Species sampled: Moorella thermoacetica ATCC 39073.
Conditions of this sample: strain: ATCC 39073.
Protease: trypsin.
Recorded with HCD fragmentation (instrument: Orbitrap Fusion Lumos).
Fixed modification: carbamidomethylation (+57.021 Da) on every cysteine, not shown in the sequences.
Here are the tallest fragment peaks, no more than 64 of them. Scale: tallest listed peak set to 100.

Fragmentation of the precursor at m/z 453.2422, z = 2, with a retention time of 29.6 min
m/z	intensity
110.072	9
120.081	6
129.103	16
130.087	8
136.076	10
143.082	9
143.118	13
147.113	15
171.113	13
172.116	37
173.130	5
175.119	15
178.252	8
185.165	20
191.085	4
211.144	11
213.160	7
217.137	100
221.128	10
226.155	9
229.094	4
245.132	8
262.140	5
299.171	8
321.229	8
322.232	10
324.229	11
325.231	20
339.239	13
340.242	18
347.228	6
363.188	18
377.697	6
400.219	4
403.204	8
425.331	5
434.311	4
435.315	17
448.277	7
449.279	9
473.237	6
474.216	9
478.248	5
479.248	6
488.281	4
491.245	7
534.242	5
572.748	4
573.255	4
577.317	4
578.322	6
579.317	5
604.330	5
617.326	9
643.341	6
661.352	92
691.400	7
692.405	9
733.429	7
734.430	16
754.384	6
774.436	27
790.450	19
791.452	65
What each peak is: 147.11 y1+, 262.14 y2+, 363.19 y3+, 491.25 y4+, 604.33 y5+, 661.35 y6+, 774.44 y7+, 245.13 b2+, 129.10 y1-H2O+, 130.09 y1-NH3+, 473.24 y4-H2O+, 474.22 y4-NH3+, 643.34 y6-H2O+, 217.14 a2+, 299.17 int. GLQ, 400.22 int. GLQT
Candidates:
1) MIGLQTDK - 99%
Molecular formula: C38H68N10O13S
Theoretical neutral mass: 904.4688 Da
Precursor error: +1.2 ppm
Explained intensity: 40%
Precursor neutral mass: 904.470 Da
Stretches of unproven order: none